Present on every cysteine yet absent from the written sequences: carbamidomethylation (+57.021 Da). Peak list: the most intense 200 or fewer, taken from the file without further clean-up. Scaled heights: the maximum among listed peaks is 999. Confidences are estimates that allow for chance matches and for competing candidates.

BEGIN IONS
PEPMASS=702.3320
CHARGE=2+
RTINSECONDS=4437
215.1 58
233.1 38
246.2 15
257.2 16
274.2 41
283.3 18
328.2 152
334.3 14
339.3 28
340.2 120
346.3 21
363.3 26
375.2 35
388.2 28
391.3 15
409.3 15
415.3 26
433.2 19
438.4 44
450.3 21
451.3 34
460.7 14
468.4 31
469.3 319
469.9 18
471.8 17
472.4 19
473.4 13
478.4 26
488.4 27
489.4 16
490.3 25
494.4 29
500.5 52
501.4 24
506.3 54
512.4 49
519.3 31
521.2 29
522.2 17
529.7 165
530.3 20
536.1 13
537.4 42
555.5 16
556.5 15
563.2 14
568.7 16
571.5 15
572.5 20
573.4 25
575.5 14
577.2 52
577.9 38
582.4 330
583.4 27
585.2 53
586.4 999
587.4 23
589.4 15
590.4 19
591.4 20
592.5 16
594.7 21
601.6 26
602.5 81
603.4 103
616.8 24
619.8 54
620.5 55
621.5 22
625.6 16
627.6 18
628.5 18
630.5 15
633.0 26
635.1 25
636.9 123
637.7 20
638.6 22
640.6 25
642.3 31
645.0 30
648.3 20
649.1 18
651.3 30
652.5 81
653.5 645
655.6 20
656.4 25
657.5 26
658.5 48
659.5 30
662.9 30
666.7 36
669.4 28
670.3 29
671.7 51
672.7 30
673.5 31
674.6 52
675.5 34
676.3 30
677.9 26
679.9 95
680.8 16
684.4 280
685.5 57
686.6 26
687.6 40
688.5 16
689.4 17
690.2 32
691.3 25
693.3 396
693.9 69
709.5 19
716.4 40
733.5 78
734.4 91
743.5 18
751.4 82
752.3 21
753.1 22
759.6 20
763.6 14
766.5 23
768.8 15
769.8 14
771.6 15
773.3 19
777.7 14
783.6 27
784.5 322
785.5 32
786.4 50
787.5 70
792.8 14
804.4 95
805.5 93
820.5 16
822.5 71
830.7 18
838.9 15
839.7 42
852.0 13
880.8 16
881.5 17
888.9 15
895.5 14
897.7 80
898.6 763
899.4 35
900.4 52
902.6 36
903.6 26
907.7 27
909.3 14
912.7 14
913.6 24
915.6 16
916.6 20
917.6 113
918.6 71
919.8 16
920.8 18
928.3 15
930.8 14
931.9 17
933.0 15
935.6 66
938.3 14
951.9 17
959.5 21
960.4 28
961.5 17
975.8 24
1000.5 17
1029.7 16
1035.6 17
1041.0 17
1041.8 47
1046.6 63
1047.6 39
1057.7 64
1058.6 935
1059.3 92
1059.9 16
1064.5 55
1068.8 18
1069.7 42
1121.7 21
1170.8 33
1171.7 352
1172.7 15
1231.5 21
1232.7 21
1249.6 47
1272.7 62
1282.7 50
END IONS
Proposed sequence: MTICNMAIEGGAK[+8.0142]
Probability: 0.99
Elemental formula: C50[13C]6H98N14[15N]2O19S3
Calculated mass: 1402.6498 Da
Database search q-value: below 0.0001
Protein's organism: Staphylococcus aureus
Precursor neutral mass: 1402.649 Da
Residues the ladder does not order: G11-A12
Identified fragments: y4 340.2; y5 469.3; y6 582.4; y7 653.5; y8 784.5; y9 898.6; y10 1058.6; y10^2 529.7; y11 1171.7; y11^2 586.4; y12 1272.7; y12^2 636.9; b2 233.1; b3 346.3; b4 506.3; b6 751.4; b7 822.5; b8 935.6; b9 1064.5; b10 1121.7; b12 1249.6; y8-H2O 766.5; b2-H2O 215.1; b3-H2O 328.2; b4-H2O 488.4; b5-NH3 603.4; b6-NH3 734.4; b7-H2O 804.4; b8-H2O 917.6; b9-H2O 1046.6; b12-NH3 1232.7; a4 478.4; p-H2O^2 693.3; y6 13C 583.4; b6 13C 752.3; y8 13C 785.5; b8-H2O 13C 918.6; y11 13C 1172.7

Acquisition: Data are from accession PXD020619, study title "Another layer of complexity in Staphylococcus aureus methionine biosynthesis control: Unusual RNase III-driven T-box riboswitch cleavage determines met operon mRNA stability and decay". Derived from Staphylococcus aureus subsp. aureus str. Newman. Enzyme: trypsin. Fragmentation = CID. Low-resolution MS/MS; allow 0.5 m/z on fragment masses.